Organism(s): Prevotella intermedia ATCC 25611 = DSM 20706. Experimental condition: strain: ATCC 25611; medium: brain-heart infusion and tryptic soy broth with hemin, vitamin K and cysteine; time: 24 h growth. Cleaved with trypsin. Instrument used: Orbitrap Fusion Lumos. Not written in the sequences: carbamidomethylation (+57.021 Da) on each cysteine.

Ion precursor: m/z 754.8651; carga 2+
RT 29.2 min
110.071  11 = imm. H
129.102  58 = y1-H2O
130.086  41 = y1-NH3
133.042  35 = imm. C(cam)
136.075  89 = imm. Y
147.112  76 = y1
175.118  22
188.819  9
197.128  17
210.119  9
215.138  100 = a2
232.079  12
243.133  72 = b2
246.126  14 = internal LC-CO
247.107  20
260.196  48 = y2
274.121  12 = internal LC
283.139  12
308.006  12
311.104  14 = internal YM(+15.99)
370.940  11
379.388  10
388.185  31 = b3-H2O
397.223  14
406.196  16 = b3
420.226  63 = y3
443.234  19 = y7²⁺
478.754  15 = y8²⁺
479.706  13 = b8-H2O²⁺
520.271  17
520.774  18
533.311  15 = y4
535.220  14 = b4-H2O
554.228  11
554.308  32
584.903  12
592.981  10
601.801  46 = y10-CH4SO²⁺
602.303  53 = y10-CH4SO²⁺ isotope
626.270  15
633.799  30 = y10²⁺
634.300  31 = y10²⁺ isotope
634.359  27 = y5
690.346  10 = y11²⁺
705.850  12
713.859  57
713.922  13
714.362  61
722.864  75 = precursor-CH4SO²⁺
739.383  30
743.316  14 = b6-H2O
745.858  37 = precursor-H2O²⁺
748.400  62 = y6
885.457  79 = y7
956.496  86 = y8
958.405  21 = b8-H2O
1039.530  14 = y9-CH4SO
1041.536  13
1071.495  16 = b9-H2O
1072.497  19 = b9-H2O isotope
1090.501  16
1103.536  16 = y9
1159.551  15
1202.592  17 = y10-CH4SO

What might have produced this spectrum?
ELYM(+15.99)AHNTLCIK (prob. 99%)

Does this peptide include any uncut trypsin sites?
None present.

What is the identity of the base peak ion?
The peak at m/z 215.138 belongs to a2, i.e. the first 2 residues (EL), charge 1+, minus CO.